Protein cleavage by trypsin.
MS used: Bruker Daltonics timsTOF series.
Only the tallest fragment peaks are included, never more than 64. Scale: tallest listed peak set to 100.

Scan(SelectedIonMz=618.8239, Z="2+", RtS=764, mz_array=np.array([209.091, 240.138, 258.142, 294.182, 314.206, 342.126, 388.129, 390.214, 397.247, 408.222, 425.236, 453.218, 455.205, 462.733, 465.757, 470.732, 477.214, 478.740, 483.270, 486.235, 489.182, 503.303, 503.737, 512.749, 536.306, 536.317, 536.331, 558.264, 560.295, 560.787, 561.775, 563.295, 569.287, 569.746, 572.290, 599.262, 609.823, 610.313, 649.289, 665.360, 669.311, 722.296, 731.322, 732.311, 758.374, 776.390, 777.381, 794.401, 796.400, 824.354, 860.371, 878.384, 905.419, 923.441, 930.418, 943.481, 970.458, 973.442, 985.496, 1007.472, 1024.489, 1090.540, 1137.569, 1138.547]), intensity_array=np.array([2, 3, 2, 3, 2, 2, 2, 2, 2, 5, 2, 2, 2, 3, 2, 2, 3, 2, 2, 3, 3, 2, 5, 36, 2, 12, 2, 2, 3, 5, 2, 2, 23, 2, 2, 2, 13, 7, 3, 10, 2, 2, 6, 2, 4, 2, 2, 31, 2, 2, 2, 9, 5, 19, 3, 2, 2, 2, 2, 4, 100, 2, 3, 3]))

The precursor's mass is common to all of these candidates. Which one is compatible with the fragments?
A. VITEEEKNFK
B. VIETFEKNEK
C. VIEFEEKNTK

A
b and y ion matches: 13 for A, 6 for B and 5 for C.

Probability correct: 0.99
Fragment ions: 258.142 [internal EK], 294.182 [y2+], 314.206 [b3+], 390.214 [y3-H2O+], 408.222 [y3+], 425.236 [b4-H2O+], 453.218 [y7-H2O++], 489.182 [internal TEEE], 512.749 [y8++], 536.317 [y4+], 569.287 [y9++], 572.290 [b5+], 609.823 [p-H2O++], 610.313 [p-NH3++], 665.360 [y5+], 776.390 [y6-H2O+], 777.381 [y6-NH3+], 794.401 [y6+], 923.441 [y7+], 1007.472 [y8-NH3+], 1024.489 [y8+], 1090.540 [b9+], 1137.569 [y9+]